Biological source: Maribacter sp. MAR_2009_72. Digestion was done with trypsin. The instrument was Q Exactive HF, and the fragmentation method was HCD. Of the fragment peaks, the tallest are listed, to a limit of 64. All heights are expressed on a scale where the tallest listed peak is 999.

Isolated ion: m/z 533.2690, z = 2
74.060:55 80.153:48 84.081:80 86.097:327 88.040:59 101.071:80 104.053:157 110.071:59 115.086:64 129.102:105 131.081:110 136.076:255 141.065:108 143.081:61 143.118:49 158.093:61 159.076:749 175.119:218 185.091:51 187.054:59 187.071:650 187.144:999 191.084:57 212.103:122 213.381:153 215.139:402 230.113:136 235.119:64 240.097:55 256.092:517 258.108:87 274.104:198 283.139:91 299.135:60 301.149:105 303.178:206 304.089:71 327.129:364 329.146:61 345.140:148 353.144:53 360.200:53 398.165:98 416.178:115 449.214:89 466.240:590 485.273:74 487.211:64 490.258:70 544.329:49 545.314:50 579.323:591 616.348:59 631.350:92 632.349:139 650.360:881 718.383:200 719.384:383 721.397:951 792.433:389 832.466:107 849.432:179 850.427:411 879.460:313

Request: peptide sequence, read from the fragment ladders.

The 2+ precursor ion, m/z 533.2690, has neutral mass 1064.523 Da.

y ladder, read from the C-terminal end, beginning with water plus a proton (19.018):
y1 175.119: +156.101 = R
y 303.178: +128.059 = tentatively Q, or A + G, order unknown
y 466.240: +163.062 = Y
y 579.323: +113.083 = L/I
y 650.360: +71.037 = A
y 721.397: +71.037 = A
y 792.433: +71.036 = A
y 879.460: +87.027 = S
From the last y ion to the whole peptide (MH+): 186.07 = tentatively W, or A + D, or E + G, order unknown

We read the b series from the N-terminus, starting from a proton (1.007):
b 187.071: +186.064 = tentatively W, or A + D, or E + G, order unknown
b 274.104: +87.033 = S
b 345.140: +71.036 = A
b 416.178: +71.038 = A
b 487.211: +71.033 = A

Putting the steps together: [186.064]SAAALY[128.059]R. This is not a full sequence. I and L are not distinguished.

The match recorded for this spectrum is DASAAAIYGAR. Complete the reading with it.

DA accounts for the 186.064 gap (calc. 186.064).
GA accounts for the 128.059 gap (calc. 128.059).
Calculated mass 1064.525 Da; observed 1064.523 Da.

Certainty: high, 99%
Labelled peaks: y1 (175.119); y3 (303.178); y4 (466.240); y5 (579.323); y6 (650.360); y7 (721.397); y8 (792.433); y9 (879.460); b2 (187.071); b3 (274.104); b4 (345.140); b5 (416.178); b6 (487.211); y1-NH3 (158.093); y4-NH3 (449.214); b3-H2O (256.092); b4-H2O (327.129); b5-H2O (398.165); a1 (88.040); a2 (159.076); int(AA-CO) (115.086); int(AA) (143.081); int(ASA-H2O) (212.103); int(ASA) (230.113); int(ASAA) (301.149); imm(L/I) (86.097); imm(Y) (136.076)